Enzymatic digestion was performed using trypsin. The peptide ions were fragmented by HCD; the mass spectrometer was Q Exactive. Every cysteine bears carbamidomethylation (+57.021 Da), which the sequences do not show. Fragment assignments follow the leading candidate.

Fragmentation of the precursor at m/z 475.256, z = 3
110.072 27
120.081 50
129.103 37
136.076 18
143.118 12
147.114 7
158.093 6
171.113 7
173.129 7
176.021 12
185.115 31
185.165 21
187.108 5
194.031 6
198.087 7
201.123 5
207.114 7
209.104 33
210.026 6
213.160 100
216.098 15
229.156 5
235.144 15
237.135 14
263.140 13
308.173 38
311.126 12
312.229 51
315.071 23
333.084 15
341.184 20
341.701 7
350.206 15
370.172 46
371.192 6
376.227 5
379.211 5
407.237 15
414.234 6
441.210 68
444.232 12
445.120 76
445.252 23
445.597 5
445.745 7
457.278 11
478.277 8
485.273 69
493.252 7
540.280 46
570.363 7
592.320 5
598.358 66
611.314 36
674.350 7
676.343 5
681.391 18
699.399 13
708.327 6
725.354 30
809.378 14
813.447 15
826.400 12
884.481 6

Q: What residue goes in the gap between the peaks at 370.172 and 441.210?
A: gap=71.038; residue=alanine (A); residue mass=71.037

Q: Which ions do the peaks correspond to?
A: [(110.072, "Imm-H"), (308.173, "internal-VAH"), (350.206, "b7^2"), (370.172, "y3"), (371.192, "internal-ADAL"), (379.211, "internal-AVAH"), (407.237, "internal-VAHV"), (414.234, "b4"), (441.210, "y4"), (457.278, "a5"), (485.273, "b5"), (540.280, "y5"), (570.363, "a6"), (598.358, "b6"), (611.314, "y6"), (681.391, "b7-H2O"), (699.399, "b7"), (708.327, "y7-NH3"), (725.354, "y7"), (809.378, "y8-NH3"), (813.447, "b8"), (826.400, "y8"), (884.481, "b9")]

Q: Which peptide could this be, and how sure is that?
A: KVADALTNAVAHVD 99%

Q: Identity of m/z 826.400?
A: The ion at m/z 826.400 is y8, corresponding to the last 8 residues (TNAVAHVD), charge 1+.

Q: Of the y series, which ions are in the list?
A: y3, y4, y5, y6, y7 and y8.

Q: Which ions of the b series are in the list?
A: b4, b5, b6, b7, b8 and b9.

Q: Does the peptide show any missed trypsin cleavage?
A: It contains 1, located after K1.